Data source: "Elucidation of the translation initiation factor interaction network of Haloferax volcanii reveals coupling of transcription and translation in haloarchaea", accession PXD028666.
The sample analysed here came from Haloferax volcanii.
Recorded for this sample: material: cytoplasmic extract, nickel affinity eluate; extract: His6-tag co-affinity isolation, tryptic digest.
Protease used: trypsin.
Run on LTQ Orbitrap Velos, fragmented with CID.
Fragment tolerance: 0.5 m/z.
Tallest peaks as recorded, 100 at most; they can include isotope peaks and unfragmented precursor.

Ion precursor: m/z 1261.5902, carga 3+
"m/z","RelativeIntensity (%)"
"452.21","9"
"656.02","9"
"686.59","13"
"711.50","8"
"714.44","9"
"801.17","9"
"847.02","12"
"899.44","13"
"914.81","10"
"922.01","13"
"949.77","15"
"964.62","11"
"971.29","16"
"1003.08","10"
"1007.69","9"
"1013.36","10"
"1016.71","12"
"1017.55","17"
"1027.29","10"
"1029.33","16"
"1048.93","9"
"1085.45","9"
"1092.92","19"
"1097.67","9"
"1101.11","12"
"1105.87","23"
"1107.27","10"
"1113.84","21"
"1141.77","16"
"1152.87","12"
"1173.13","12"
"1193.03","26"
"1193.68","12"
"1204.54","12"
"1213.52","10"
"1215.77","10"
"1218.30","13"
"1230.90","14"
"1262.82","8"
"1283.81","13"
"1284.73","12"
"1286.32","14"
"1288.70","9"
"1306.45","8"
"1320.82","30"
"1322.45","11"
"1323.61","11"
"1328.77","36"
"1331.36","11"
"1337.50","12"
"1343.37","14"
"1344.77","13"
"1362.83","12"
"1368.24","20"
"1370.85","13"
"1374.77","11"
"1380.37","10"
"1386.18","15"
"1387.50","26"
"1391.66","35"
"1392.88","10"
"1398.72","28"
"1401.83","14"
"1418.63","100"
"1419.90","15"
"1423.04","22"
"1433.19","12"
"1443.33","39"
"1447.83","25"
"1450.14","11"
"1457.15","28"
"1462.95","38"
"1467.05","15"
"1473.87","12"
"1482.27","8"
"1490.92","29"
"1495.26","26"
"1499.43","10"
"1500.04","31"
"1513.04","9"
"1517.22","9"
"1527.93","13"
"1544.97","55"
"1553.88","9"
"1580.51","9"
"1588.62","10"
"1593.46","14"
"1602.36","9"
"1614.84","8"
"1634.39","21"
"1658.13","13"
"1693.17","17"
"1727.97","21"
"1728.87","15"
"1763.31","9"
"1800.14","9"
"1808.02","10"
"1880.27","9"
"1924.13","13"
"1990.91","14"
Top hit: AGPNELDDSDHHVKTLINVTVEDGEVVIVDEHGDD
Confidence: high, 90%
Formula: C159H248N44O63
Precursor mass error: -1.8 ppm
Protein: HGPRTase-like protein 1 (HVO_1072, D4GVR1)
Residues: 154-188
Organism: Haloferax volcanii
Measured neutral mass: 3781.749 Da
Stretches of unproven order: A1-E5, L6-H12, K14-I17, N18-V19, T20-V21, G24-E25, V26-I28, V29-D35
Peak identities: 452.21 b5-17, 899.44 y8 or b9, 922.01 b17^2+, 971.29 y18^2+, 1097.67 y10, 1105.87 y30^3+, 1193.03 b22^2+, 1283.81 y12, 1284.73 y12 isotope, 1288.70 b12, 1387.50 b13, 1398.72 y13, 1499.43 b28^2+, 1527.93 y14, 1658.13 y30^2+, 1727.97 y16, 1728.87 y16 isotope